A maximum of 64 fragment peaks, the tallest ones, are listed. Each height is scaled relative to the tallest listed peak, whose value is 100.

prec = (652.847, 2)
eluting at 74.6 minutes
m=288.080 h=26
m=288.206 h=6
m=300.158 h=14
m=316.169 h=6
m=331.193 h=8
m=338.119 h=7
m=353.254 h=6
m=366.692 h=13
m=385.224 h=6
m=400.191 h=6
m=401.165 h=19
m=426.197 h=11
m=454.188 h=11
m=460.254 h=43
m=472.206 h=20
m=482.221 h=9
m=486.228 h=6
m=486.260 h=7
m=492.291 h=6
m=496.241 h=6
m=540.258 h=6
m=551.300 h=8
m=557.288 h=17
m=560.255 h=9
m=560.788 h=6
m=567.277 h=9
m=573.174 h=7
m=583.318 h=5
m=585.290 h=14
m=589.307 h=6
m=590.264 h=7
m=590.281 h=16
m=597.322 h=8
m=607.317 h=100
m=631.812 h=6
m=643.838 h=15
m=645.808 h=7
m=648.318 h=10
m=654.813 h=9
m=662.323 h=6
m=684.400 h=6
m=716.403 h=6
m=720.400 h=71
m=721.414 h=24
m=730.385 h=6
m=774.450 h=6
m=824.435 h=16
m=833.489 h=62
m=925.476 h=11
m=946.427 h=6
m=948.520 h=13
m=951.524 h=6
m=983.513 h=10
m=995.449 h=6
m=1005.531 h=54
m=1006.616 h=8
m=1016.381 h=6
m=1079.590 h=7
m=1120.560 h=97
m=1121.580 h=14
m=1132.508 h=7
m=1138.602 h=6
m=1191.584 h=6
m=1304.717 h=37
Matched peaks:
288.206: y(2)
460.254: y(4)
607.317: y(5)
720.400: y(6)
833.489: y(7)
948.520: y(8)
1005.531: y(9)
1120.560: y(10)
560.788: y(10)++
300.158: b(3)
472.206: b(5)
585.290: b(6)
385.224: y(3)-H2O
589.307: y(5)-H2O
454.188: b(5)-H2O
567.277: b(6)-H2O
643.838: precursor-H2O++
401.165: internal IDGD
Leading candidate: AIDGDLIFGDIR (0.99)
Backbone bonds with an ion: 8 of 11
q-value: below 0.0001
From protein: Translocation and assembly module TamB C-terminal domain-containing protein (SAMN05444388_10262, A0A1M5IEC4)
Location: 77-88
Organism: Flavobacterium johnsoniae
Precursor neutral mass: 1303.679 Da
Order not fixed by the main ion series: A1-I2, G9-D10, I11-R12

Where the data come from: Species: Flavobacterium johnsoniae. Experimental condition: medium: CYE medium. Digestion protease: trypsin. Acquisition was done on timsTOF Pro.